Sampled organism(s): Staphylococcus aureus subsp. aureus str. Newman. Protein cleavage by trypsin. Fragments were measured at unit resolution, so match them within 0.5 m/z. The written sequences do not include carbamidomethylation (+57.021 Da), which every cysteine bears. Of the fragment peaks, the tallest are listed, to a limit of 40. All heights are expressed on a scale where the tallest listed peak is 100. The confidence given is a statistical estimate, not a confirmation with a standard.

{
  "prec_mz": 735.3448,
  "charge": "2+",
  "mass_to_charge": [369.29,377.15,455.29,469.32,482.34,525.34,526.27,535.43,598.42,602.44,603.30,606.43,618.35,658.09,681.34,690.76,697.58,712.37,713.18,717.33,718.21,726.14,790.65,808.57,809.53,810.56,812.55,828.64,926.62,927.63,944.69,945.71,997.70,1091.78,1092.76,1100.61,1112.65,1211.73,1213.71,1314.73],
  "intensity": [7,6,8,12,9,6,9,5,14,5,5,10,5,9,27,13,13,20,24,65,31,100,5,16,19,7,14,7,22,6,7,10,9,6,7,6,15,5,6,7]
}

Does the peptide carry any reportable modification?
Yes. On the peptide: a heavy SILAC label on K14.

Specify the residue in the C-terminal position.
Lysine (K)

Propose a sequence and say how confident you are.
EEVDANDVEGGSLK[+8.0142] (confidence 99%)

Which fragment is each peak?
{"y5": 469.32, "y6": 598.42, "y7": 697.58, "y8": 812.55, "y9": 926.62, "y10": 997.70, "y11": 1112.65, "y12": 1211.73, "y12 2+": 606.43, "b6": 658.09, "b4-H2O": 455.29, "b5-H2O": 526.27, "precursor-H2O 2+": 726.14, "y9 isotope": 927.63}

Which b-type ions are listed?
b6.